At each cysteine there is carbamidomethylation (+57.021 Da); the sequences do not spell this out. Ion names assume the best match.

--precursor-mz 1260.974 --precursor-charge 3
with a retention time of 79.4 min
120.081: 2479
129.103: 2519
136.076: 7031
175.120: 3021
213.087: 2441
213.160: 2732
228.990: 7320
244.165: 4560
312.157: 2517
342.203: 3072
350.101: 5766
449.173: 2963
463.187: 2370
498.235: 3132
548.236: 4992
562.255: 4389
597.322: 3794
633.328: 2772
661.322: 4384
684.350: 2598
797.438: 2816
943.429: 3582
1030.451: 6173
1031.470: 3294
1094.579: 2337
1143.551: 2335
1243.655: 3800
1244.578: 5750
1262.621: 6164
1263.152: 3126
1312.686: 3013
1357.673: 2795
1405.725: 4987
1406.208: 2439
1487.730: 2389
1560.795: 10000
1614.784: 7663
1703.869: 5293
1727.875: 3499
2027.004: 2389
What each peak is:
175.12 → y1+
943.43 → y7+
1030.45 → y8+
1143.55 → y9+
1244.58 → y10+
1357.67 → y11+
1614.78 → y14+
1727.88 → y15+
2027.00 → y18+
1560.80 → y28++
548.24 → b5+
661.32 → b6+
597.32 → b6-CH4SO+
633.33 → a6+
312.16 → int(PDV)
342.20 → int(EVI)
350.10 → int(SDM(ox))
449.17 → int(VSDM(ox))
463.19 → int(SDM(ox)I)
498.24 → int(PDVW)
What it could be:
#1 VVSDM(ox)IPDVWVSPTLVAEVIGAEITISPLHTCCR 0.90
Chemical formula: C166H270N42O52S3
Theoretical neutral mass: 3779.8936 Da
Bonds covered: 11 of 33
Observed mass: 3779.900 Da
Order taken from the database: V1-M5, P7-V16, A17-V19, G21-E23, P28-C33

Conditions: Experimental condition: organism: Metallosphaera javensis and Candidatus Micrarchaeota ARM-1; material: whole cells; treatment: co-culture with symbiont ARM-1. The digestion used trypsin. Instrument used: Orbitrap Exploris 480. Fragmentation used: HCD.